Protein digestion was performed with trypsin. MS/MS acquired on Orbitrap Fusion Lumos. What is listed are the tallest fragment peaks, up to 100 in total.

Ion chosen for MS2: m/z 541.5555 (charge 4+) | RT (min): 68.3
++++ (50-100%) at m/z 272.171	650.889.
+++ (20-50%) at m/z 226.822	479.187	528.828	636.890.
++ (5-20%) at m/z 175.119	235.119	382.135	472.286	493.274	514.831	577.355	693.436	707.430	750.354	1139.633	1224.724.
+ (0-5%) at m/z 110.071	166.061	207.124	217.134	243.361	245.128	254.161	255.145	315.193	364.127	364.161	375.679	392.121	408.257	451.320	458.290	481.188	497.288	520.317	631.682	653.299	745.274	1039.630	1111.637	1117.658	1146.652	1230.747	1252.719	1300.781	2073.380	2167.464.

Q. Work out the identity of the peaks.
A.
| m/z | ion |
|---|---|
| 175.119 | y1 +R |
| 272.171 | y2 +P |
| 653.299 | y5 +HED |
| 750.354 | y6 +P |
| 375.679 | y6^2 |
| 408.257 | b5^2 |
| 472.286 | b6^2 +Q |
| 528.828 | b7^2 +L |
| 577.355 | b8^2 +P |
| 1300.781 | b9 +F |
| 650.889 | b9^2 |
| 707.430 | b10^2 +I |
| 254.161 | y2-18 |
| 255.145 | y2-17 |
| 1039.630 | b7-17 |
| 520.317 | b7-17^2 |
| 207.124 | internal-PH-28 |
| 217.134 | internal-PF-28 |
| 235.119 | internal-PH |
| 245.128 | internal-PF |
| 364.127 | internal-HED-18 |
| 364.161 | internal-PHE |
| 382.135 | internal-HED |
| 479.187 | internal-PHED |
| 110.071 | immonium H |

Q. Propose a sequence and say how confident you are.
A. (tmtpro)-GSRPIQLPFIPHEDPR
Assignment confidence: secure

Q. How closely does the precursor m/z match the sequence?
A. The theoretical value, m/z 541.5553, yields a relative error of +0.4 ppm.